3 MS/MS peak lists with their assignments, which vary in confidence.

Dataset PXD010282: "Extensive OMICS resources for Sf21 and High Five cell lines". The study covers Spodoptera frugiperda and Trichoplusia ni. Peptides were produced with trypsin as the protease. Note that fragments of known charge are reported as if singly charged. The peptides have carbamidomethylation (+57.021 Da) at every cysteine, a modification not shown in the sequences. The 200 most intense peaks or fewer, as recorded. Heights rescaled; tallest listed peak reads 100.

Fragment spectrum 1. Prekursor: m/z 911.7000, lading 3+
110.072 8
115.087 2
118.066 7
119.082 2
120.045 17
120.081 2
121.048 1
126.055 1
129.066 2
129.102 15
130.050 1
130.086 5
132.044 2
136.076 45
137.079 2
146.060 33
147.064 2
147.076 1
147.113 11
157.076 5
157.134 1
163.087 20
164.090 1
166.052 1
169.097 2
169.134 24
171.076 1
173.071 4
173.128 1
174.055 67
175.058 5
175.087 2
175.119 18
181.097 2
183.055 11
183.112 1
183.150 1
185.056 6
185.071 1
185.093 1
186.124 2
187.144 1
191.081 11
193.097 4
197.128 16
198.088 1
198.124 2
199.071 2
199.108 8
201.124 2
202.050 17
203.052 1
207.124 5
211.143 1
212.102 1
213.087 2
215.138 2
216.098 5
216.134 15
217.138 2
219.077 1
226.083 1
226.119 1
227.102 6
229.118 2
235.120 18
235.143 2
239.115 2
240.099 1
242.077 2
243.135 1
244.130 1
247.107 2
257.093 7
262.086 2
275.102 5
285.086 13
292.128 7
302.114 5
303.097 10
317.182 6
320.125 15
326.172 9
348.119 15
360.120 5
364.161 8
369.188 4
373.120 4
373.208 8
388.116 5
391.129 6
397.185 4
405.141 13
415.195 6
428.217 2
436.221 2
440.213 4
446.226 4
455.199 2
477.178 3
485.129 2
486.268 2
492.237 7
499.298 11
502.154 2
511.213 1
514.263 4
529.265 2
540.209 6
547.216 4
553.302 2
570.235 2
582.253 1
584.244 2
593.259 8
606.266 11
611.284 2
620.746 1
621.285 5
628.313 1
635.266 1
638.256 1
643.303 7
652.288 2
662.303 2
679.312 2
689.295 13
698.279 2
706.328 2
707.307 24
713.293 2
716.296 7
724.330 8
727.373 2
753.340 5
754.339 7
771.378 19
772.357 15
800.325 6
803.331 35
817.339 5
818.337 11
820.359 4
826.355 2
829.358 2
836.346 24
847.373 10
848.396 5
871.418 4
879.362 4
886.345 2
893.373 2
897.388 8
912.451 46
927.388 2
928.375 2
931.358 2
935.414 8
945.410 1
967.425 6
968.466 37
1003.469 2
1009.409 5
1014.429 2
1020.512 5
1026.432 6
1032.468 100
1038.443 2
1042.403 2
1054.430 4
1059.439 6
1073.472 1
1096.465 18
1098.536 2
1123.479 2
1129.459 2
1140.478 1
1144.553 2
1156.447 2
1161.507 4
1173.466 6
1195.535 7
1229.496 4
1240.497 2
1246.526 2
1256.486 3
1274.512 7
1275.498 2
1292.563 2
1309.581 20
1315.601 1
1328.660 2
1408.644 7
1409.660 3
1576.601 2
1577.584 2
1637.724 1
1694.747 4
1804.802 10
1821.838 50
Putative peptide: none found

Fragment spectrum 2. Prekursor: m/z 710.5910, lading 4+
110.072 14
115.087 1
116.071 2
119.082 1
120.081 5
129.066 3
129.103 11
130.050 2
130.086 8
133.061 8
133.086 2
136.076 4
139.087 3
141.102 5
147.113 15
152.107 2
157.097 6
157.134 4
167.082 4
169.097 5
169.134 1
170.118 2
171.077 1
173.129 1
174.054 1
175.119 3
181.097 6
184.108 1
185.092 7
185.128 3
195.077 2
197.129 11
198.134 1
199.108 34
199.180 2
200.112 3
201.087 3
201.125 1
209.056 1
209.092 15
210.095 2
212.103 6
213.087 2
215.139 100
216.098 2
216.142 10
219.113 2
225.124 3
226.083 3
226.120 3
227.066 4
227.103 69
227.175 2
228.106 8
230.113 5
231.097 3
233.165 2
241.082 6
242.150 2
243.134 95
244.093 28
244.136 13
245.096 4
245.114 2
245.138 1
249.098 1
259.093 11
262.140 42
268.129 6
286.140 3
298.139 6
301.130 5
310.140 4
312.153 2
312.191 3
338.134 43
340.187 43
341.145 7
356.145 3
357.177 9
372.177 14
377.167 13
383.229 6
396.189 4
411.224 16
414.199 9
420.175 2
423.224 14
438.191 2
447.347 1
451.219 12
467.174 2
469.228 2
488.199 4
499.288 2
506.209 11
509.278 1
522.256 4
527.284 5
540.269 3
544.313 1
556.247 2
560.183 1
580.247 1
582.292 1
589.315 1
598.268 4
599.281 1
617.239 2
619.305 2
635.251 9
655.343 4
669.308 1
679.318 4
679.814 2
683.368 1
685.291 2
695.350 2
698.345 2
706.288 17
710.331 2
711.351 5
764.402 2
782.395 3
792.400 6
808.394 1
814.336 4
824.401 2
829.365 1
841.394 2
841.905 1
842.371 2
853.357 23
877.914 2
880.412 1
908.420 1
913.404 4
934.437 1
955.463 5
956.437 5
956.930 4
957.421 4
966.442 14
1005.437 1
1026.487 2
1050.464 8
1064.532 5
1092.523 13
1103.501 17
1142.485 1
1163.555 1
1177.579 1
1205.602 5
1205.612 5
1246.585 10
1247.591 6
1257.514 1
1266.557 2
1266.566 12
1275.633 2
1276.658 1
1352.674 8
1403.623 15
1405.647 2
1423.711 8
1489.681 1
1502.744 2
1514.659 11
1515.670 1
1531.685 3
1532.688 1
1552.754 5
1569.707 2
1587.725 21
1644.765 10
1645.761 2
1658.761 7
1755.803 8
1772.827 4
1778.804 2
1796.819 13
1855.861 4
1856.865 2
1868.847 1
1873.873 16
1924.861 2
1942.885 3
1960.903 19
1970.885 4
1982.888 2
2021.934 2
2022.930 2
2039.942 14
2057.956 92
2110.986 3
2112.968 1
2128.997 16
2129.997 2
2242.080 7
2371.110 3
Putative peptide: LEEPELAPSTQLQHYHLFAEEDDK
Estimated confidence: 99%
Calculated mass: 2838.3348 Da; Share of listed intensity explained: 71%; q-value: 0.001; Order taken from the database: L1-E2, S9-T10
Ions assigned: a2 (215.139) | b2 (243.134) | y17 (2057.956) | internal EP (227.103) | internal PEL (340.187) | internal EEP-H2O (338.134) | y2 (262.140) | internal EP-CO (199.108) | y7 (853.357) | y16 (1960.903) | y9 (1103.501) | y6 (706.288) | internal PELA (411.224) | y18 (2128.997) | y11 (1403.623) | y1 (147.113) | internal EP-H2O (209.092) | y8 (966.442) | b3 (372.177) | y17-H2O (2039.942) | imm H (110.072) | b2 isotope (244.136) | y3 (377.167) | b4-H2O (451.219) | y10 (1266.566) | y1-H2O (129.103) | internal EE (259.093) | y4 (506.209) | y12-NH3 (1514.659) | a2 isotope (216.142) | y13 (1644.765) | y5 (635.251) | internal APST (357.177) | internal PSTQ (414.199) | y14-NH3 (1755.803) | y1-NH3 (130.086) | internal EP isotope (228.106) | y19 (2242.080) | internal PS (185.092) | internal PS-CO (157.097) | internal EE-H2O (241.082) | internal TQ-H2O (212.103) | internal PST-H2O (268.129) | internal AP-CO (141.102) | internal AP (169.097) | imm F (120.081) | internal HY (301.130) | internal PSTQL (527.284) | internal TQ (230.113) | y14 (1772.827) | internal PSTQLQ (655.343) | b5 (598.268) | y4-H2O (488.199) | internal LA-CO (157.134) | internal PS-H2O (167.082) | imm Y (136.076) | b2-H2O (225.124) | internal EE-CO (231.097) | internal LA (185.128) | internal PST (286.140) | b7 (782.395) | internal EP-CO isotope (200.112) | internal EEP (356.145) | y20 (2371.110) | internal AE (201.087) | y16-H2O (1942.885) | y12 (1531.685) | y18-H2O (2110.986) | internal QL (242.150) | y18 isotope (2129.997) | y5-H2O (617.239) | internal FA (219.113) | b4 (469.228) | internal HYH (438.191) | y13 isotope (1645.761) | y2-NH3 (245.114) | internal EP-H2O isotope (210.095) | y14-H2O^2 (877.914) | b11-H2O (1177.579) | y12 isotope (1532.688) | b2 2nd isotope (245.138) | y12-NH3 isotope (1515.670)

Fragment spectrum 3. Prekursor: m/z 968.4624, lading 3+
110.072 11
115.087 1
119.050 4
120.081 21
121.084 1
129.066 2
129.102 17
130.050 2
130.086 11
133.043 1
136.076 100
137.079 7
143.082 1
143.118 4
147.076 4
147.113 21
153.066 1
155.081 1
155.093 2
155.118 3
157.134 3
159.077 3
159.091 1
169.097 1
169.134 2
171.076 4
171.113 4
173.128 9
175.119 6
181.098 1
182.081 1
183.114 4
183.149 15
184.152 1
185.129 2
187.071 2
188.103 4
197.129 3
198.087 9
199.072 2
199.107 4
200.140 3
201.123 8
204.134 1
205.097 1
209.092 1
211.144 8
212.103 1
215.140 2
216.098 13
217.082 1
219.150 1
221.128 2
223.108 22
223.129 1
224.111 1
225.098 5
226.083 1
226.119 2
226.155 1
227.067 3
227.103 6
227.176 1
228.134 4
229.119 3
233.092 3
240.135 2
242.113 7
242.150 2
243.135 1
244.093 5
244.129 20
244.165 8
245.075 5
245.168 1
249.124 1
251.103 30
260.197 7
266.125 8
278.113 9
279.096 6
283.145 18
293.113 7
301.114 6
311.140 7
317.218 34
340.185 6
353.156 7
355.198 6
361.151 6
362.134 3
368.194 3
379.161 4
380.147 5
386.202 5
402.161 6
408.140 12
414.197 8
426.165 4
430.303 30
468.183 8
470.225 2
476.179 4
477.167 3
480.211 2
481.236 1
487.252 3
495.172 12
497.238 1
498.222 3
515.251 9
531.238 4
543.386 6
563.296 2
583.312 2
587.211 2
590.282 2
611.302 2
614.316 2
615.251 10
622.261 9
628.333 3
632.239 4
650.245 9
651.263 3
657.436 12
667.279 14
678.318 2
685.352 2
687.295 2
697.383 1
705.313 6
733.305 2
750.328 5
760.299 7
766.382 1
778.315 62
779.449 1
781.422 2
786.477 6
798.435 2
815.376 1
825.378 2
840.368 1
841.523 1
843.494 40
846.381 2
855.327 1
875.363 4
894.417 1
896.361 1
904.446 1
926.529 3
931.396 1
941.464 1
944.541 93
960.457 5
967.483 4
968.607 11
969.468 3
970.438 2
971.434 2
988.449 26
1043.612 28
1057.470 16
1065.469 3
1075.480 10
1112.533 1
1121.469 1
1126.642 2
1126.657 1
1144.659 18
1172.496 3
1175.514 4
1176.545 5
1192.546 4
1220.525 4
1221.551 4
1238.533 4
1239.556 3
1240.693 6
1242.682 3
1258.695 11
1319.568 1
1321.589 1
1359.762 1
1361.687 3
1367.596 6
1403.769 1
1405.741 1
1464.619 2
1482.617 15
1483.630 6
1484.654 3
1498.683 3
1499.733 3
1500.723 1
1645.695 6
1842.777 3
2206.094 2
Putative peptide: YFDSHQPISYEDYNTVTGENILGLK
Estimated confidence: 99%
Calculated mass: 2902.3661 Da; Share of listed intensity explained: 75%; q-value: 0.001; Order taken from the database: Y1-F2, S4-Q6
Ions assigned: imm Y (136.076) | y9 (944.541) | b6 (778.315) | y8 (843.494) | y3 (317.218) | y4 (430.303) | internal SY (251.103) | y10 (1043.612) | b8 (988.449) | internal SY-CO (223.108) | imm F (120.081) | y1 (147.113) | y11 (1144.659) | a2 (283.145) | y1-H2O (129.102) | b9-H2O (1057.470) | internal PI-CO (183.149) | b12 (1482.617) | internal NT (216.098) | internal YED (408.140) | internal SYED (495.172) | y6 (657.436) | y12 (1258.695) | y1-NH3 (130.086) | imm H (110.072) | b9 (1075.480) | internal NT-H2O (198.087) | internal IS-CO (173.128) | internal YN (278.113) | internal IS (201.123) | internal PI (211.144) | internal HQ (266.125) | internal DSHQ (468.183) | internal GENI (414.197) | imm Y isotope (137.079) | internal SHQ (353.156) | y2 (260.197) | internal YE (293.113) | b2 (311.140) | b6-H2O (760.299) | b11 (1367.596) | y12-H2O (1240.693) | y7 (786.477) | b13 (1645.695) | y5 (543.386) | internal TGEN (402.161) | internal DY (279.096) | b12 isotope (1483.630) | internal GEN (301.114) | internal YNT-H2O (361.151) | internal PISYED (705.313) | a8 (960.457) | internal ED (245.075) | internal SYE (380.147) | internal SH (225.098) | internal EN (244.093) | internal YNT (379.161) | internal IS-H2O (183.114) | b3 (426.165) | internal NI (228.134) | internal LG-CO (143.118) | internal LG (171.113) | b5-H2O (632.239) | b7 (875.363) | b10 (1238.533) | internal NT-CO (188.103) | b10-H2O (1220.525) | b20-NH3^2 (1172.496) | internal NI-CO (200.140) | b15-H2O (1842.777) | internal SYE-H2O (362.134) | y9-H2O (926.529) | internal ED-H2O (227.067) | internal SY-H2O (233.092) | internal TG (159.077) | internal QP (226.119) | b12-NH3^2 (733.305) | b8-NH3 (971.434) | b12-H2O (1464.619) | y11-H2O (1126.642) | b8-H2O (970.438) | internal GE (187.071) | internal PISYE (590.282) | y13-H2O (1403.769) | internal PI-CO isotope (184.152) | imm F isotope (121.084) | internal ED-CO (217.082) | internal EN-H2O (226.083) | internal IL (227.176) | internal SY-CO isotope (224.111)